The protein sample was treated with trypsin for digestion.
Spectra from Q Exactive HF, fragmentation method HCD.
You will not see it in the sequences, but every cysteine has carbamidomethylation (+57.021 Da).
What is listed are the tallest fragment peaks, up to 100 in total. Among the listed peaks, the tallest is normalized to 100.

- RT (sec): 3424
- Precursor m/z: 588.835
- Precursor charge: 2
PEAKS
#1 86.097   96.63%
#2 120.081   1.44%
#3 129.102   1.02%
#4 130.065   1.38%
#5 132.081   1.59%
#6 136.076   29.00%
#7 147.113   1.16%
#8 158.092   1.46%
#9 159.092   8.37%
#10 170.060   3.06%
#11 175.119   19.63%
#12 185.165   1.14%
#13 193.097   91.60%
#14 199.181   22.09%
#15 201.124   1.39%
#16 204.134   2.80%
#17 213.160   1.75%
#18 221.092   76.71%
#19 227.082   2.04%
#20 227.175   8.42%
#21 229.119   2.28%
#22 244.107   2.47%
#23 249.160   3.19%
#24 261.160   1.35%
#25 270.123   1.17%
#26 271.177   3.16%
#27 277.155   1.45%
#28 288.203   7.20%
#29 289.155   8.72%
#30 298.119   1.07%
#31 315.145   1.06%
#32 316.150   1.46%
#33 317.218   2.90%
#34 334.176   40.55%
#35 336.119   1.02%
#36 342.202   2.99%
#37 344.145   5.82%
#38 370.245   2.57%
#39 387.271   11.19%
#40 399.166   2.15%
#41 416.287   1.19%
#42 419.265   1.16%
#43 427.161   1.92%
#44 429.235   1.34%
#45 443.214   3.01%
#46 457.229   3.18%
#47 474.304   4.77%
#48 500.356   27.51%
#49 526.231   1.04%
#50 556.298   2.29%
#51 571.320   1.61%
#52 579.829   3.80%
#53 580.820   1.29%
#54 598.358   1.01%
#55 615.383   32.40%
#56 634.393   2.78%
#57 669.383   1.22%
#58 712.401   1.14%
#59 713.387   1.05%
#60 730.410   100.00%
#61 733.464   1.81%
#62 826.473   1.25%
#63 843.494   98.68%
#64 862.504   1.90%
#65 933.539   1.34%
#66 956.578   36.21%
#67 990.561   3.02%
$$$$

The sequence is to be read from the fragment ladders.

The precursor ion at m/z 588.835 carries charge 2+, so its neutral mass is 1175.655 Da.

y-ion series, C-terminus onward, starting at 19.018 (water plus a proton):
y1 175.119: +156.101 = R
y2 288.203: +113.084 = L/I
y3 387.271: +99.068 = V
y4 500.356: +113.085 = L/I
y5 615.383: +115.027 = D
y6 730.410: +115.027 = D
y7 843.494: +113.084 = L/I
y8 956.578: +113.084 = L/I
Gap from the last y ion to MH+: 220.08 = a gap, perhaps G + Y

Here is the b series, read from the N-terminus and starting from a proton (1.007):
b2 221.092: +220.085 = a gap, perhaps G + Y
b3 334.176: +113.084 = L/I

These singly charged ions give only part of the sequence: [220.085]LLDDLVLR. Read L as L or I.

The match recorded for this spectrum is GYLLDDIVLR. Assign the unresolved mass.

GY weighs 220.085, for the gap of 220.085.
Peptide mass: 1175.655 Da (calculated).

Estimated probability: 99%
What each peak is:
86.097 → immonium L/I
136.076 → immonium Y
158.092 → y1-NH3
175.119 → y1
185.165 → internal IV-CO
193.097 → a2
199.181 → internal LL-CO
201.124 → internal LD-CO
213.160 → internal IV
221.092 → b2
227.175 → internal LL
229.119 → internal LD
249.160 → internal YL-CO
271.177 → y2-NH3
277.155 → internal YL
288.203 → y2
334.176 → b3
342.202 → internal LLD
344.145 → internal LDD
370.245 → y3-NH3
387.271 → y3
443.214 → internal DDIV
457.229 → internal LLDD
500.356 → y4
579.829 → prec-H2O++
598.358 → y5-NH3
615.383 → y5
712.401 → y6-H2O
713.387 → y6-NH3
730.410 → y6
826.473 → y7-NH3
843.494 → y7
956.578 → y8
Probably co-isolated: WGAEVFAVLGK [z=2] - y1 147.113, y2 204.134, b2 244.107, b3 315.145, y3 317.218, y4 416.287, y6 634.393, y7 733.464, y8 862.504, y9 933.539, y10 990.561